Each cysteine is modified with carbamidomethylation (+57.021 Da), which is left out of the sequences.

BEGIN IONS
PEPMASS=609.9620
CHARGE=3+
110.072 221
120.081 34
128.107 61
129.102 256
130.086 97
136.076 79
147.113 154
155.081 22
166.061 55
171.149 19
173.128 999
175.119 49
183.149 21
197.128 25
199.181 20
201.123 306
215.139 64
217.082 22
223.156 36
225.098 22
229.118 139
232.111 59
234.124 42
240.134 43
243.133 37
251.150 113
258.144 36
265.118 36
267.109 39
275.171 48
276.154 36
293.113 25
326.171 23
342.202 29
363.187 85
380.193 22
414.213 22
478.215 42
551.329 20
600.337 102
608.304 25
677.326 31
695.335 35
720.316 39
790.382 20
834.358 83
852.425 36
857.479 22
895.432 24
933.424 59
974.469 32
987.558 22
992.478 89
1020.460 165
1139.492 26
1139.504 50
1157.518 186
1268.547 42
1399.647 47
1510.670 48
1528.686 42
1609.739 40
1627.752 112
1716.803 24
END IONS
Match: TVVELEHSVNNQDSEK
How sure: confident, 99%
Mods: none; Monoisotopic mass: 1826.8646 Da; Matched intensity: 72%; Bond coverage: 12 of 15; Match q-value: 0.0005
Assigned peaks:
147.11 → y1+
276.15 → y2+
363.19 → y3+
478.22 → y4+
720.32 → y6+
834.36 → y7+
933.42 → y8+
1020.46 → y9+
1157.52 → y10+
1399.65 → y12+
1528.69 → y13+
1627.75 → y14+
201.12 → b2+
129.10 → y1-H2O+
130.09 → y1-NH3+
258.14 → y2-H2O+
1139.50 → y10-H2O+
1268.55 → y11-H2O+
1510.67 → y13-H2O+
1609.74 → y14-H2O+
173.13 → a2+
215.14 → internal-EL-CO
217.08 → internal-SE
225.10 → internal-HS
229.12 → internal-VE
243.13 → internal-EL
267.11 → internal-EH
342.20 → internal-VEL
380.19 → internal-LEH
110.07 → imm H

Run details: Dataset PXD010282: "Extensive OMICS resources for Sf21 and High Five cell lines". The study's record names Spodoptera frugiperda and Trichoplusia ni. Experimental condition: strain: Sf21; material: cells; extract: tryptic peptides, high pH reversed-phase prefractionated; method: MaxQuant Andromeda peak list, HCD FTMS. Proteins were subjected to digestion with trypsin. These are deconvoluted peaks, so an ion of higher charge, the precursor included, can appear at its 1+ m/z.